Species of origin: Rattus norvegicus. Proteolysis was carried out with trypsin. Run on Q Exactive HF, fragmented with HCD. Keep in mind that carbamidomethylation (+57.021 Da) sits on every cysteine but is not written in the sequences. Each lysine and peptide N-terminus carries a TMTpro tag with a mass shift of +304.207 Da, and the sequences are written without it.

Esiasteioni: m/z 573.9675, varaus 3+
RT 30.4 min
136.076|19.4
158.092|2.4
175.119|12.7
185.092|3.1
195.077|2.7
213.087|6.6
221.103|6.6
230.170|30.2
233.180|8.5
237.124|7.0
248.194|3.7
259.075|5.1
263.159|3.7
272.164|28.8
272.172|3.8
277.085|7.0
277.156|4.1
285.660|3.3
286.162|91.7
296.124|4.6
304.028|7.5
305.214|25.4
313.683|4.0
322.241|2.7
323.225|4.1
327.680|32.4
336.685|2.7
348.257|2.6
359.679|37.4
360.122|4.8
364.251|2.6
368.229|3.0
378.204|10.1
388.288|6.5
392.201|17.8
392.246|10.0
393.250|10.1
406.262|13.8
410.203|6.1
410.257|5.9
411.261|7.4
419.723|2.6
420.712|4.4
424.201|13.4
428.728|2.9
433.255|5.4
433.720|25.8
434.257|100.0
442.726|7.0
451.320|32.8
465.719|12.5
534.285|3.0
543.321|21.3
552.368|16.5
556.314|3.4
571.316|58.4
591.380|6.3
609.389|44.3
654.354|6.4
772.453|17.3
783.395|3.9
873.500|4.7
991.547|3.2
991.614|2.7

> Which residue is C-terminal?
That is lysine (K).

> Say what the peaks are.
136.076 -> immonium Y | 259.075 -> int. M[+15.9949]E-H2O | 277.085 -> int. M[+15.9949]E | 277.156 -> b2-H2O^2 | 286.162 -> b2^2 | 305.214 -> tag ion | 359.679 -> b3^2 | 406.262 -> a1 | 424.201 -> b4^2 | 434.257 -> b1 | 451.320 -> y1 | 465.719 -> b5-H2O^2 | 543.321 -> a2 | 552.368 -> y2 | 571.316 -> b2 | 591.380 -> y3-H2O | 609.389 -> y3 | 654.354 -> b3-CH4SO | 772.453 -> y4 | 783.395 -> b4-CH4SO | 873.500 -> y5

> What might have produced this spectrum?
EHM[+15.9949]ETYGTK
Chance of being right: 0.99

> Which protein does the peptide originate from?
Sterol carrier protein 2 (Scp2, P11915), residues 169 to 177; the same sequence is also encoded elsewhere (other genes: 1).

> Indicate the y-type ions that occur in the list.
y1, y2, y3, y4 and y5.

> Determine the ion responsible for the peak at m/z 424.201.
The peak at m/z 424.201 comes from b4^2, that is, the first 4 residues (EHME), charge 2+.

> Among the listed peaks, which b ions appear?
b1, b2, b3 and b4.